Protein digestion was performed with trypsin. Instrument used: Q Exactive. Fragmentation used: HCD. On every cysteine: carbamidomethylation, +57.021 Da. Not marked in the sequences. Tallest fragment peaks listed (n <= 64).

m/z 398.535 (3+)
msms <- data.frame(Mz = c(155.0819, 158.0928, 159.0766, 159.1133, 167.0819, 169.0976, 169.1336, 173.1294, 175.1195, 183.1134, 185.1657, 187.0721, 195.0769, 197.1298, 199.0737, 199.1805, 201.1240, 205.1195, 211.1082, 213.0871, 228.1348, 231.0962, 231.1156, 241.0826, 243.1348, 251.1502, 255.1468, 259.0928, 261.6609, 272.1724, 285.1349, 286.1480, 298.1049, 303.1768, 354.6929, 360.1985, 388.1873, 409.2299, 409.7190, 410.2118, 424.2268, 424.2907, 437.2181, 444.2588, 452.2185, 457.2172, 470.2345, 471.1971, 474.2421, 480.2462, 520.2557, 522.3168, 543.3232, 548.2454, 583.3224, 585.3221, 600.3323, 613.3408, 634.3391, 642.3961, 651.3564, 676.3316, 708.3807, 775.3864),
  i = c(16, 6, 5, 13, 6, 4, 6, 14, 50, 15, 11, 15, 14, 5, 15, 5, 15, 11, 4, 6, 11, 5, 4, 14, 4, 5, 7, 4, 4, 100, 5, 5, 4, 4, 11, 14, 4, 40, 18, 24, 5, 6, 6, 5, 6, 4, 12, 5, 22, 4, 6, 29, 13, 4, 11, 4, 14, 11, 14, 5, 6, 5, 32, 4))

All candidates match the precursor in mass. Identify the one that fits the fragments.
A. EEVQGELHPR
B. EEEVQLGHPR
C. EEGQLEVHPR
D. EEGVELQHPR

A - EEVQGELHPR. Ion types: b and y; matched: 10 for A, 5 for B, 5 for C and 5 for D.

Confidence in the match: 99%
Peak assignments:
158.0928,y1-NH3+
159.0766,int GE-CO
175.1195,y1+
187.0721,int GE
205.1195,y3++
228.1348,int VQ
231.0962,a2+
241.0826,b2-H2O+
243.1348,int EL
251.1502,int LH
255.1468,y2-NH3+
259.0928,b2+
261.6609,y4++
272.1724,y2+
354.6929,y6++
409.2299,y3+
409.7190,y7-H2O++
410.2118,y7-NH3++
437.2181,int GELH
522.3168,y4+
634.3391,y5-NH3+
651.3564,y5+
708.3807,y6+